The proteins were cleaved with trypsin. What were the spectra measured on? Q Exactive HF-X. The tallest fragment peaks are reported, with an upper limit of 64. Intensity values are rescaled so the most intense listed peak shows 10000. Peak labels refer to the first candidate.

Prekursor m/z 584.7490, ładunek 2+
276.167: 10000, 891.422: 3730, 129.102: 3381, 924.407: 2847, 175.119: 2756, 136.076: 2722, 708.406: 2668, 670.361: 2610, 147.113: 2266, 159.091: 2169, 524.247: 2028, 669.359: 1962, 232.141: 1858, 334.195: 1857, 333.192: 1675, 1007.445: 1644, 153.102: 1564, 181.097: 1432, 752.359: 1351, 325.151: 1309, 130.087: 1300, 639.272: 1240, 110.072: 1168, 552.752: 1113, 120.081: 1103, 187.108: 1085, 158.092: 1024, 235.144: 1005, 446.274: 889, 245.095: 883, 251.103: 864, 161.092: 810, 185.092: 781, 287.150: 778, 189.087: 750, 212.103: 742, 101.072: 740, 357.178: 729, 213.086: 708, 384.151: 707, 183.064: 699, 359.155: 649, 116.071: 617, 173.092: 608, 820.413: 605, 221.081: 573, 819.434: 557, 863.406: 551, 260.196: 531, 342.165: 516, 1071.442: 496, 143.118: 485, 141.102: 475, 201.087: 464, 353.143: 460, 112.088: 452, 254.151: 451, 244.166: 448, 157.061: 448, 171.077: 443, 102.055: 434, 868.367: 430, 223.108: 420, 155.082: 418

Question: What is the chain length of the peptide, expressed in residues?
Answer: The peptide is 10 residues long.

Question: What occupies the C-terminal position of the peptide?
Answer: Arginine, written R.

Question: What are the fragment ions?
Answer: 175.119 is y1+ +R; 232.141 is y2+ +G; 524.247 is y4+ +YE; 639.272 is y5+ +D; 752.359 is y6+ +I; 924.407 is y8+ +GD; 1071.442 is y9+ +M[Oxidation]; 245.095 is b2+ +PM[Oxidation]; 158.092 is y1-NH3+; 1007.445 is y9-CH4SO+; 181.097 is b2-CH4SO+; 353.143 is b4-CH4SO+; 552.752 is prec-CH4SO++; 102.055 is Imm-E; 112.088 is Imm-R-NH3; 136.076 is Imm-Y

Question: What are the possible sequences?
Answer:
1. PM[Oxidation]GDIDYEGR, 0.99

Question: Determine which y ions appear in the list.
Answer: y1, y2, y4, y5, y6, y8 and y9.

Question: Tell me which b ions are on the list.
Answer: b2.

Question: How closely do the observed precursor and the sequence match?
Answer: The calculated m/z equals 584.7506; accordingly, the error equals -2.7 ppm.

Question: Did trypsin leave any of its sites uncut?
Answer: No missed sites.